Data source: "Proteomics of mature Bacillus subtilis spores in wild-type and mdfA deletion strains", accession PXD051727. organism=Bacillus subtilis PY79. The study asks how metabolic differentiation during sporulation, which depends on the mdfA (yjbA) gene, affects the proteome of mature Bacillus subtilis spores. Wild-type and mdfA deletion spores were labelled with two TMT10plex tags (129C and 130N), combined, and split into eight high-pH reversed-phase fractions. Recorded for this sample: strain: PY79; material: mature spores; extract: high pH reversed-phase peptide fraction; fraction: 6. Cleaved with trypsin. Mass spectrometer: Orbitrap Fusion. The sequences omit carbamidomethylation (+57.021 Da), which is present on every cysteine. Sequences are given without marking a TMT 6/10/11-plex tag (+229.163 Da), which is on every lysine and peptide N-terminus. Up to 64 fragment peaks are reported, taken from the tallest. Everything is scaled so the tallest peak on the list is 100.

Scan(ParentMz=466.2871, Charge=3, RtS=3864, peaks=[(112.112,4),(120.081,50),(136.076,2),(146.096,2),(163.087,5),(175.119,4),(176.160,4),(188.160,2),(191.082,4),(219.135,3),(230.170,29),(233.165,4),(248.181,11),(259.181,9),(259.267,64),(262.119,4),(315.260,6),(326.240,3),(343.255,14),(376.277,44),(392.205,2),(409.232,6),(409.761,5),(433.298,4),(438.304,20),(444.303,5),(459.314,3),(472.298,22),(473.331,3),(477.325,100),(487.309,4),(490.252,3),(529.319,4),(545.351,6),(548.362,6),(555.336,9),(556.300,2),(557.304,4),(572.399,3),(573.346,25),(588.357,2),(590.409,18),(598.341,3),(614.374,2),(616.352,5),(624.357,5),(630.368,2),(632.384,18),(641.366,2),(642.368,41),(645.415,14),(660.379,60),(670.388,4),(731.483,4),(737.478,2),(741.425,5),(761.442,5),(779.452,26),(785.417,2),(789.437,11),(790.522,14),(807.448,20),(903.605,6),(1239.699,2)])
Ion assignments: y1+ (376.28); y2+ (477.33); y3+ (590.41); y4+ (737.48); b1+ (343.26); b2+ (472.30); b3+ (573.35); b4+ (660.38); b5+ (807.45); y2-H2O+ (459.31); y3-H2O+ (572.40); b3-H2O+ (555.34); b4-H2O+ (642.37); b5-H2O+ (789.44); a1+ (315.26); a2+ (444.30); a3+ (545.35); a4+ (632.38); a5+ (779.45); F immonium (120.08); whole tag (230.17)
Best hit: LETSFITK, high
Elemental formula: C59[13C]8H111N11[15N]2O18
Calculated monoisotopic mass: 1395.8379 Da
Error: +1.1 ppm
Share of listed intensity explained: 66%
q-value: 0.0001
From protein: D-3-phosphoglycerate dehydrogenase (serA, P35136)
Species: Bacillus subtilis
Precursor neutral mass: 1395.839 Da